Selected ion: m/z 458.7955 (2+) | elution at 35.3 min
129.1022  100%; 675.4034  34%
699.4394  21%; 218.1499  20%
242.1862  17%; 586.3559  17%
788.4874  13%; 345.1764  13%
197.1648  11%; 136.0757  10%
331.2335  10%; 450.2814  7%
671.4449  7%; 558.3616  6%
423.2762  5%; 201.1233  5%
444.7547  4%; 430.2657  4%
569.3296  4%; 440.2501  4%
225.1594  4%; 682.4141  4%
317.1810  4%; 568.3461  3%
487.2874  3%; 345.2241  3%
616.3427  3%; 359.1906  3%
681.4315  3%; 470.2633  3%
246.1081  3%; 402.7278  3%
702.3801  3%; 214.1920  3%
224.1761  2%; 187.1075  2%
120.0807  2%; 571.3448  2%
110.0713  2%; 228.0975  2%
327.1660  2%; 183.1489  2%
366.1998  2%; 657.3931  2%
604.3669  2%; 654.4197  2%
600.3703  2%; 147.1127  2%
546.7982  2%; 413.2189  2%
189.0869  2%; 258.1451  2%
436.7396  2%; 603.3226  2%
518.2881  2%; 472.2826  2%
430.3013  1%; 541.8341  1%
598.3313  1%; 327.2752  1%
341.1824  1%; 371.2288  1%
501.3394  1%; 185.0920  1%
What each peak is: 218.1499 [y2], 331.2335 [y3], 430.3013 [y4], 501.3394 [y5], 675.4034 [y7], 788.4874 [y8], 242.1862 [b2], 487.2874 [b5], 586.3559 [b6], 699.4394 [b7], 201.1233 [y2-NH3], 571.3448 [y6-NH3], 657.3931 [y7-H2O], 224.1761 [b2-H2O], 225.1594 [b2-NH3], 470.2633 [b5-NH3], 568.3461 [b6-H2O], 569.3296 [b6-NH3], 681.4315 [b7-H2O], 682.4141 [b7-NH3], 214.1920 [a2], 558.3616 [a6], 671.4449 [a7], 450.2814 [prec-NH3++], 228.0975 [int(SSA-H2O)], 246.1081 [int(SSA)], 258.1451 [int(SAV)], 345.1764 [int(SSAV)], 359.1906 [int(ISSA)], 371.2288 [int(SAVL)]
Putative peptide: KISSAVLKA
Certainty: secure, 99%
PTMs: none; Chemical formula: C41H77N11O12; Theoretical neutral mass: 915.5753 Da; Share of listed intensity explained: 53%; Bonds covered: 6 of 8; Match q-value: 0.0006; Measured neutral mass: 915.576 Da; Order taken from the database: K8-A9

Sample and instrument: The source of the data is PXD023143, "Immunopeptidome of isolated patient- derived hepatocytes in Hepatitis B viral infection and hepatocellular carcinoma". Species sampled: Homo sapiens. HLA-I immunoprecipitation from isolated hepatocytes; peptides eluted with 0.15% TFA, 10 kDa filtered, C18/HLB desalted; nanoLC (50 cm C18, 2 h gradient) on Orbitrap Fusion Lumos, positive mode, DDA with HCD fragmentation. Sample details: extract: HLA-I bound peptides (immunoprecipitation). No protease digestion was performed before the peptides were measured. Tandem mass spectra were obtained on Orbitrap Fusion Lumos by means of HCD fragmentation.